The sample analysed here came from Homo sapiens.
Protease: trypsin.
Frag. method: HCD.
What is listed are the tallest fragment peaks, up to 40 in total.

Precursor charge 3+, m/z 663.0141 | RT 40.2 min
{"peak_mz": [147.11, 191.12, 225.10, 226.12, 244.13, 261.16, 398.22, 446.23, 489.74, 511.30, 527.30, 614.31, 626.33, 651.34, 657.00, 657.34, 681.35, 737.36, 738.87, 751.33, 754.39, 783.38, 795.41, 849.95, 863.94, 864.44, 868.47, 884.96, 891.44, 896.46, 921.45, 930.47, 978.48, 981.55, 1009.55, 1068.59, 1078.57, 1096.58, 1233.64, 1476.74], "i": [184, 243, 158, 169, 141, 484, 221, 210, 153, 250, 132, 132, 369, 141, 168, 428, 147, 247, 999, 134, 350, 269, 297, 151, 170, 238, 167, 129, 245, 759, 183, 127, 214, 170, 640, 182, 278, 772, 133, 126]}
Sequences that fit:
1) AFSYRSALLSHQDIHNK: fairly confident, 90%
PTMs: none | Chemical formula: C88H135N27O26 | Mass error: +6.7 ppm | Bond coverage: 11 of 16 | Source protein: Zinc finger protein with KRAB and SCAN domains 8 (ZKSCAN8, Q15776) | Position in protein: 358-374 | Measured neutral mass: 1986.020 Da
Annotation: b13 2+ (738.87); b10 (1096.58); b8 (896.46); b9 (1009.55); y2 (261.16); p-NH3 3+ (657.34); y5 (626.33); y6 (754.39); b14 2+ (795.41); b10-H2O (1078.57); b7 (783.38); y4 (511.30); y6-NH3 (737.36); y7 (891.44); a2 (191.12); b15 2+ isotope (864.44); y3 (398.22); y8 (978.48); y7 2+ (446.23); y1 (147.11); a10 (1068.59); b15 2+ (863.94); a9 (981.55); p-H2O 3+ (657.00); a8 (868.47); int SH (225.10); y8 2+ (489.74); b12 2+ (681.35); y2-NH3 (244.13); b11 (1233.64); y15 2+ (884.96); b13 (1476.74)